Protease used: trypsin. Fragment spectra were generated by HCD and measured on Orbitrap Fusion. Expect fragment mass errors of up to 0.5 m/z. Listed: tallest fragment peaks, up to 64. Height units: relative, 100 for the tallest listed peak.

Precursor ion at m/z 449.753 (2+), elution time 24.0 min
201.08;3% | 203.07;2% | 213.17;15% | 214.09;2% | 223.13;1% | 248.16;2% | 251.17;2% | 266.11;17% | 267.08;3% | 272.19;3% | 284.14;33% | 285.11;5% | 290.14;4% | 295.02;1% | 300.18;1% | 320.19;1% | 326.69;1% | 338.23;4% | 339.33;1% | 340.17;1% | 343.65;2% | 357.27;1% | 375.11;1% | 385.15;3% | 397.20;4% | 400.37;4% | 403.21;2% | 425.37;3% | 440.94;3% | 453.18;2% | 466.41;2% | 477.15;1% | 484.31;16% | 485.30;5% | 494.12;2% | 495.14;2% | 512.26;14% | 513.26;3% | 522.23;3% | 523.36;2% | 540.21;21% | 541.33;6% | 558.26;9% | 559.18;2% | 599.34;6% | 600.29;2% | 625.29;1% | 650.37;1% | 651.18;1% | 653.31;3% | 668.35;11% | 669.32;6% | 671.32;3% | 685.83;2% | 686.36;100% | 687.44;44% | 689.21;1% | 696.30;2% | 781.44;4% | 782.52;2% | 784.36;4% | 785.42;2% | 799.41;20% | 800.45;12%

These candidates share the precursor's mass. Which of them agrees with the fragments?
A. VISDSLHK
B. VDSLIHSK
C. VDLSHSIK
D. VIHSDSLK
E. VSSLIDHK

It's A: VISDSLHK. Count the b and y ions that match: 10 for A, 3 for B, 4 for C, 6 for D and 5 for E.

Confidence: 0.99
Explained peaks: 213.17 -> b_2, 266.11 -> y_2-H2O, 272.19 -> a_3, 284.14 -> y_2, 400.37 -> y_7(2+), 484.31 -> y_4, 485.30 -> y_4 isotope, 599.34 -> y_5, 600.29 -> y_5 isotope, 668.35 -> y_6-H2O, 686.36 -> y_6, 687.44 -> y_6 isotope, 781.44 -> y_7-H2O, 782.52 -> y_7-H2O isotope, 799.41 -> y_7, 800.45 -> y_7 isotope